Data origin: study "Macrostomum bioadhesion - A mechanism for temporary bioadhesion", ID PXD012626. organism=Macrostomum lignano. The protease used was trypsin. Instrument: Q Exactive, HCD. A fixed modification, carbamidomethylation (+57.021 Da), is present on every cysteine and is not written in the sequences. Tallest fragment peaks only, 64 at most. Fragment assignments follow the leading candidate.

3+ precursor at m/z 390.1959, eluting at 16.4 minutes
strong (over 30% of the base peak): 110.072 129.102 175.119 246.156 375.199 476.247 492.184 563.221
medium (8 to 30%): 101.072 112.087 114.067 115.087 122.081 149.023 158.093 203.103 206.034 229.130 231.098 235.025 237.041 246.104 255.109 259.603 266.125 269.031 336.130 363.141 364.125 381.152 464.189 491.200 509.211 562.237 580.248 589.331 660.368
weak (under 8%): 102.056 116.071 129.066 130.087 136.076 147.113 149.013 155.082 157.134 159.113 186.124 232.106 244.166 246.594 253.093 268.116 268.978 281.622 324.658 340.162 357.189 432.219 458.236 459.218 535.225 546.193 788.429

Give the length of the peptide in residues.
The peptide has 10 residues.

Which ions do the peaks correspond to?
175.119  y1 +R
246.156  y2 +A
375.199  y3 +E
476.247  y4 +T
589.331  y5 +I
660.368  y6 +A
788.429  y7 +Q
381.152  b3 +QDH
509.211  b4 +Q
255.109  b4^2+
580.248  b5 +A
158.093  y1-NH3
229.130  y2-NH3
357.189  y3-H2O
458.236  y4-H2O
459.218  y4-NH3
363.141  b3-H2O
364.125  b3-NH3
491.200  b4-H2O
492.184  b4-NH3
246.104  b4-H2O^2+
246.594  b4-NH3^2+
562.237  b5-H2O
563.221  b5-NH3
281.622  b5-H2O^2+
101.072  a1
203.103  int. TE-CO
231.098  int. TE
253.093  int. DH
266.125  int. HQ
102.056  Imm-E
110.072  Imm-H
112.087  Imm-R-NH3

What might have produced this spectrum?
- QDHQAITEAR (0.99)